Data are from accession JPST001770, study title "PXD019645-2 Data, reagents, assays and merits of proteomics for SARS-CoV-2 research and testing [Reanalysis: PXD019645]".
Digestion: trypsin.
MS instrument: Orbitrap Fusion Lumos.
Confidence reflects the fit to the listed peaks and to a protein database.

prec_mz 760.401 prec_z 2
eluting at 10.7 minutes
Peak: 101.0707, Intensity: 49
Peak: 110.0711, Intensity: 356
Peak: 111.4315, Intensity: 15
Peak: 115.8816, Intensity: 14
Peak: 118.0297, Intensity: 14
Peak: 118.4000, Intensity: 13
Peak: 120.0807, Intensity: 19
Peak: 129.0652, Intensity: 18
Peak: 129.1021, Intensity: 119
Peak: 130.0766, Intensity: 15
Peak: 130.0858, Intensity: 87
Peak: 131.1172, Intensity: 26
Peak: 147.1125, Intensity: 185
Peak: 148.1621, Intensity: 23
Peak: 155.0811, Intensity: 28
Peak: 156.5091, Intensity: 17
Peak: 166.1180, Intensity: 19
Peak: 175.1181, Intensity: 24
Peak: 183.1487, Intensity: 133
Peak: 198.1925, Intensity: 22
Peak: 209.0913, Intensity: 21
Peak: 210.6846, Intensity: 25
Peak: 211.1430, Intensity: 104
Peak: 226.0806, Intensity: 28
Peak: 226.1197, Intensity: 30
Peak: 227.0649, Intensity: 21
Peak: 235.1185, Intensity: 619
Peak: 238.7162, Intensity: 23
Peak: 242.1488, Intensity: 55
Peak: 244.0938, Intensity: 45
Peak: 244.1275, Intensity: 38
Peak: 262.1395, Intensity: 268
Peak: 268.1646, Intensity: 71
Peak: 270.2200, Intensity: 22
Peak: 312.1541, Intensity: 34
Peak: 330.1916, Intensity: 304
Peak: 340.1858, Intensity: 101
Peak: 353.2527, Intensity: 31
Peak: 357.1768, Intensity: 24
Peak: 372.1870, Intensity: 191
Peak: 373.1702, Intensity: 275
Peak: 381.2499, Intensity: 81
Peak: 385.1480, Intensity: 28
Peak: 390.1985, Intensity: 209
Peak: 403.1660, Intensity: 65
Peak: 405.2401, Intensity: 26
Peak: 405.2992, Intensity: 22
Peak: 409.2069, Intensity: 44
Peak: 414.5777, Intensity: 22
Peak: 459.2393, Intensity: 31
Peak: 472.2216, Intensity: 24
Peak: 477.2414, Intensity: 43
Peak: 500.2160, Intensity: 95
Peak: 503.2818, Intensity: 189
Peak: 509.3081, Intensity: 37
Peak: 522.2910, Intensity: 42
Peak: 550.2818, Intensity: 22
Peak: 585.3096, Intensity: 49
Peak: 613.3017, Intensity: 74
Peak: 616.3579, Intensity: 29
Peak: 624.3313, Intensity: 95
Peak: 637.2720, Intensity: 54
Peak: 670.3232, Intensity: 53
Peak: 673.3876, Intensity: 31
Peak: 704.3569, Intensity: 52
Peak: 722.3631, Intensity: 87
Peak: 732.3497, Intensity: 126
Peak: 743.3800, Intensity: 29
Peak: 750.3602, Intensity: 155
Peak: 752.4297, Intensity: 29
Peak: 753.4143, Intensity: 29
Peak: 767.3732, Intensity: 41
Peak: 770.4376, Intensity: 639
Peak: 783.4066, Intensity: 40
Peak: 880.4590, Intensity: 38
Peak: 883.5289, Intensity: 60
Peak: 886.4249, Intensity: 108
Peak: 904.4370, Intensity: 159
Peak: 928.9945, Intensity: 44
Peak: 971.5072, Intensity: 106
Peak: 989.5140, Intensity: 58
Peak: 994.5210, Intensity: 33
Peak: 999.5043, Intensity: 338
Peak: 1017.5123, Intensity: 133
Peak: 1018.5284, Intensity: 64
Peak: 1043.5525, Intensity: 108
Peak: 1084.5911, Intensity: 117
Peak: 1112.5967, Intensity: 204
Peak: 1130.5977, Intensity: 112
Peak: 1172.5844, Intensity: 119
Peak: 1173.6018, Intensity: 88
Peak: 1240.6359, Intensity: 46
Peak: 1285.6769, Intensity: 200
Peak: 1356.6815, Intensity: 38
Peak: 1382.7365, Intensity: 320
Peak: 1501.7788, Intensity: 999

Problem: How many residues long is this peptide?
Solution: Residue count: 13.

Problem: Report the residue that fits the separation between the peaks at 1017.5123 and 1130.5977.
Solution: A difference of 113.0854 is observed; it matches leucine or isoleucine (L/I), residue mass 113.0841.

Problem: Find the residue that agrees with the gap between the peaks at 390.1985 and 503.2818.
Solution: Between the peaks lies a gap of 113.0833, matching leucine or isoleucine (L/I), for which the residue mass is 113.0841.

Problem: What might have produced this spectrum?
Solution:
1. HPLEC[+57.0215]LPGLIQDK - 0.99

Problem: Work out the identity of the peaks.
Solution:
- Imm-Q, 101.0707
- Imm-H, 110.0711
- y1-H2O+, 129.1021
- y1-NH3+, 130.0858
- y1+, 147.1125
- int PG, 155.0811
- int PL-CO, 183.1487
- int PL, 211.1430
- b2+, 235.1185
- int IQ, 242.1488
- int QD, 244.0938
- y2-H2O+, 244.1275
- y2+, 262.1395
- int LPG, 268.1646
- b3-H2O+, 330.1916
- int PLE, 340.1858
- int IQD, 357.1768
- y3-H2O+, 372.1870
- y3-NH3+, 373.1702
- int LPGL, 381.2499
- y3+, 390.1985
- int LEC[+57.0215], 403.1660
- b4-H2O+, 459.2393
- b4+, 477.2414
- int PLEC[+57.0215], 500.2160
- y4+, 503.2818
- int PGLIQ, 509.3081
- int PLEC[+57.0215]L, 613.3017
- y5+, 616.3579
- int PGLIQD, 624.3313
- b5+, 637.2720
- y6+, 673.3876
- a6+, 722.3631
- b6-H2O+, 732.3497
- b6+, 750.3602
- y7-H2O+, 752.4297
- y7-NH3+, 753.4143
- y7+, 770.4376
- y8+, 883.5289
- b8-H2O+, 886.4249
- b8+, 904.4370
- b9-H2O+, 999.5043
- b9+, 1017.5123
- y9+, 1043.5525
- b10-H2O+, 1112.5967
- b10+, 1130.5977
- y10+, 1172.5844
- b11-H2O+, 1240.6359
- y11+, 1285.6769
- y12+, 1382.7365

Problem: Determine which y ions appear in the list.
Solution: y1, y2, y3, y4, y5, y6, y7, y8, y9, y10, y11 and y12.

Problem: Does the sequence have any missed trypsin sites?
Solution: No site was missed.

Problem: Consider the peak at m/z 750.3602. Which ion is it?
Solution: Assignment for m/z 750.3602: b6+, i.e. the first 6 residues (HPLECL), charge 1+.

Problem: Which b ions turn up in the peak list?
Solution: b2, b4, b5, b6, b8, b9 and b10.